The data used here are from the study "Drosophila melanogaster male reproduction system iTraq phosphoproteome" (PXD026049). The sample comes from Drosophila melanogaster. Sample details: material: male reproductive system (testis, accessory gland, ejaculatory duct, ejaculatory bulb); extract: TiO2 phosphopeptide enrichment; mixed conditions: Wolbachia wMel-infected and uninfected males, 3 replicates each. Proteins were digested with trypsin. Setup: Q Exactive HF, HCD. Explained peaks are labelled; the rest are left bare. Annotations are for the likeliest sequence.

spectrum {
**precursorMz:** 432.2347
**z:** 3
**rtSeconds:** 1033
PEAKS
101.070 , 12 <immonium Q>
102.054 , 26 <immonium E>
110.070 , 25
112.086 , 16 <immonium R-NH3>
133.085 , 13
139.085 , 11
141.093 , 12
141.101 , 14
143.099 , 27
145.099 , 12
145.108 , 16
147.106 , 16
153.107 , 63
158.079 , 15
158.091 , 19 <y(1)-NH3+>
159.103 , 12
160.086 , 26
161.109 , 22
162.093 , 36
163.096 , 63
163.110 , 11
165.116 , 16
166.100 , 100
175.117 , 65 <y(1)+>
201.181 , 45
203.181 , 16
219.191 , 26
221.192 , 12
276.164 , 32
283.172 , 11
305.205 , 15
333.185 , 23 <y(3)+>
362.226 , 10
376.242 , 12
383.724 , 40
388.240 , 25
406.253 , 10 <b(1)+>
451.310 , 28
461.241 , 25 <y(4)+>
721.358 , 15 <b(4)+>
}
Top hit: [iTRAQ8plex]-TAEDLQSAR, 0.99
Formula: C46[13C]7H91N16[15N]O20 | Mass error: -0.7 ppm | Share of listed intensity explained: 21% | Cleavages seen: 5 of 8 | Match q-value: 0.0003 | From protein: Odorant-binding protein 44a, isoform A (Obp44a, Q7K084) | Taxon: Drosophila melanogaster | Measured neutral mass: 1293.682 Da | Order taken from the database: A2-D4, S7-A8